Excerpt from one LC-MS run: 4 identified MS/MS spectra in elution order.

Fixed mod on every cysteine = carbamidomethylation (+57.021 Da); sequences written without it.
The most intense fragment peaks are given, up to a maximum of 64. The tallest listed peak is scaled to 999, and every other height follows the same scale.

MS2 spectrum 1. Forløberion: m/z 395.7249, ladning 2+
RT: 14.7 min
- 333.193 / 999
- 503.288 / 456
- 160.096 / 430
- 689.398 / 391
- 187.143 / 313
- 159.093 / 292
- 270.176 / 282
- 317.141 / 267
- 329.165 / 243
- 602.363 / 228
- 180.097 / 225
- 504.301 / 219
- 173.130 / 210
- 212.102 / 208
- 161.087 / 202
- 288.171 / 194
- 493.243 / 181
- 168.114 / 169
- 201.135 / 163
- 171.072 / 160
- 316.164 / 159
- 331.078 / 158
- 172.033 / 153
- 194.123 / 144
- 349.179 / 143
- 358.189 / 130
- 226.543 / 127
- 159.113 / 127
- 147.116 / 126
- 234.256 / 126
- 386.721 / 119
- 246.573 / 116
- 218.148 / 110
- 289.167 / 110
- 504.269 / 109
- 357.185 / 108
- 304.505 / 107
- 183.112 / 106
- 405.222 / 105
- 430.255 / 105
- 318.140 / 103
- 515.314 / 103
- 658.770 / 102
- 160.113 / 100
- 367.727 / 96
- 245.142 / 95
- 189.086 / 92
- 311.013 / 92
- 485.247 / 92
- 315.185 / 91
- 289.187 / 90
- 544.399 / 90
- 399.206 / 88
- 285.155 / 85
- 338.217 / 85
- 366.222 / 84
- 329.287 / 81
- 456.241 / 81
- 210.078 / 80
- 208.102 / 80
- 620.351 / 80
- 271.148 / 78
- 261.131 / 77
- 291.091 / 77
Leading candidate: TSVGLWK
Match probability: 90%
Other candidates: none
Peak labels: [(159.093, "Imm-W"), (171.072, "b2-H2O"), (189.086, "b2"), (316.164, "y2-NH3"), (333.193, "y2"), (386.721, "precursor-H2O++"), (503.288, "y4"), (602.363, "y5"), (689.398, "y6")]

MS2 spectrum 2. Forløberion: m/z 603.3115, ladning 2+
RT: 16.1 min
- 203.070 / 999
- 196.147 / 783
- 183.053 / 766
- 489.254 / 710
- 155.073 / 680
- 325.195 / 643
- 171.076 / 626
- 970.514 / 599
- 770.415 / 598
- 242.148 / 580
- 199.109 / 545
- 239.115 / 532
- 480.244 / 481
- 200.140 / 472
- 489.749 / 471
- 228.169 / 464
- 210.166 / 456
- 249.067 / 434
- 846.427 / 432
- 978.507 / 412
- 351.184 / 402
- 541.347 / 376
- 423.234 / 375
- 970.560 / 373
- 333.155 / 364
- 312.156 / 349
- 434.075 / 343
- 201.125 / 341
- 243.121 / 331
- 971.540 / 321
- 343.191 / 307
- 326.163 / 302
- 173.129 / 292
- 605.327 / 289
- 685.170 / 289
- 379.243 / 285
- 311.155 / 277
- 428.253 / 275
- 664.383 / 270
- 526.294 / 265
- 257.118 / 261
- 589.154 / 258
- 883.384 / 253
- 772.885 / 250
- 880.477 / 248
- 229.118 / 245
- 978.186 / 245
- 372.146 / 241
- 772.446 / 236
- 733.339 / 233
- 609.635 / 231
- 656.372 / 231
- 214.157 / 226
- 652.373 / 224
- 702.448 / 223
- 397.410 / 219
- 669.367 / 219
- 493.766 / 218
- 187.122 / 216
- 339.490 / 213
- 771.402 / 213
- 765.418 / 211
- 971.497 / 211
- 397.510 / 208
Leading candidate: IDPDTGAIFTR
Match probability: 90%
Other candidates: none
Peak labels: [(201.125, "a2"), (229.118, "b2"), (423.234, "y3"), (480.244, "y9-H2O++"), (489.254, "y9++"), (664.383, "y6"), (765.418, "y7")]

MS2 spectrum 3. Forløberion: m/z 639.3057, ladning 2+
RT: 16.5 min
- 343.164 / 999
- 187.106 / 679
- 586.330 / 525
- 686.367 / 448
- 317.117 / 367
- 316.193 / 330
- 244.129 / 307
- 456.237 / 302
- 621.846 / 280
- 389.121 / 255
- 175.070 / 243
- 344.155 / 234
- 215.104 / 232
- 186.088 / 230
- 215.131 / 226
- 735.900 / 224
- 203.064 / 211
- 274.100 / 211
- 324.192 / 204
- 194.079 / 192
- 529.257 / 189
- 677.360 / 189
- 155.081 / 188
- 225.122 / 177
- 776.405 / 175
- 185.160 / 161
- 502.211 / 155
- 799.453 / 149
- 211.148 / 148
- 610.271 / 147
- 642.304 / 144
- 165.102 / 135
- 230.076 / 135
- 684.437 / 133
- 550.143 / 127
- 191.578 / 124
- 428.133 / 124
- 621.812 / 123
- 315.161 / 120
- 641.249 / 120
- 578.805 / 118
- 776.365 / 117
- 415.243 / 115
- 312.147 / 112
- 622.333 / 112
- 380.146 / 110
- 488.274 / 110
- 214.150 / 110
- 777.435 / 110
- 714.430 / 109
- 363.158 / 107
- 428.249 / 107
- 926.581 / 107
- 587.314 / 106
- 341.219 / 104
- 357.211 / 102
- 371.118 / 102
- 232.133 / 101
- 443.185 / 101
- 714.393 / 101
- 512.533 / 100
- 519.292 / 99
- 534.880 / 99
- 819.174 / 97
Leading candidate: SDADITWNSLR
Match probability: 90%
Other candidates: none
Peak labels: [(175.070, "a2"), (203.064, "b2"), (274.100, "b3"), (371.118, "b4-H2O"), (502.211, "b5"), (776.405, "y6")]

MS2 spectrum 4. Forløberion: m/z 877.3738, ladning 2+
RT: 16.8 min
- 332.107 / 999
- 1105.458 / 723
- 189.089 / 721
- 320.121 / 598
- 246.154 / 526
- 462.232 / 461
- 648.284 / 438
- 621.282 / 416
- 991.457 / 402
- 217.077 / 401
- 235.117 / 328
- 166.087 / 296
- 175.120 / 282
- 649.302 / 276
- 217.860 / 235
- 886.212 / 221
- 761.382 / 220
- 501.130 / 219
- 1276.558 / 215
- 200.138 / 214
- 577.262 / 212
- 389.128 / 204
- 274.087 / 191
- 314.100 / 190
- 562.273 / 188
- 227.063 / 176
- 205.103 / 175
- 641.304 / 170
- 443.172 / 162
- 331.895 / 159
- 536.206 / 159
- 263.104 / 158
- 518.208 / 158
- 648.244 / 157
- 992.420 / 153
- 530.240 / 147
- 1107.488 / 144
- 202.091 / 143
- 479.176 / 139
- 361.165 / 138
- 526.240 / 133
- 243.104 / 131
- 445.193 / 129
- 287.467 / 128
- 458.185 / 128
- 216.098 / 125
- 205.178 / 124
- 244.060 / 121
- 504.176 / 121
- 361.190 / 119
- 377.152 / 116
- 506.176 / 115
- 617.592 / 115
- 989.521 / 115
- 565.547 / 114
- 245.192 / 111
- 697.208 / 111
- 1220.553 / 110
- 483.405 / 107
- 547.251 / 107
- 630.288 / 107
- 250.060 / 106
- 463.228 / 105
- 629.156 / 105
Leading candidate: SEDFGLNDDLADTDAR
Match probability: 99%
Other candidates: none
Peak labels: [(175.120, "y1"), (189.089, "a2"), (246.154, "y2"), (314.100, "b3-H2O"), (332.107, "b3"), (361.190, "y3"), (462.232, "y4"), (479.176, "b4"), (536.206, "b5"), (577.262, "y5"), (630.288, "y6-H2O"), (648.284, "y6"), (761.382, "y7"), (1105.458, "y10")]

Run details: The study profiles the tissue proteome of feline mammary carcinoma to find candidate markers of metastasis and of histological grade and type. Tumour tissues from cats with metastatic and non-metastatic carcinoma, of various grades and types, were analysed by shotgun LC-MS/MS, with control tissues for comparison. Most samples were injected several times. Conditions of this sample: organism: Felis catus; health: feline mammary carcinoma. The digestion used trypsin.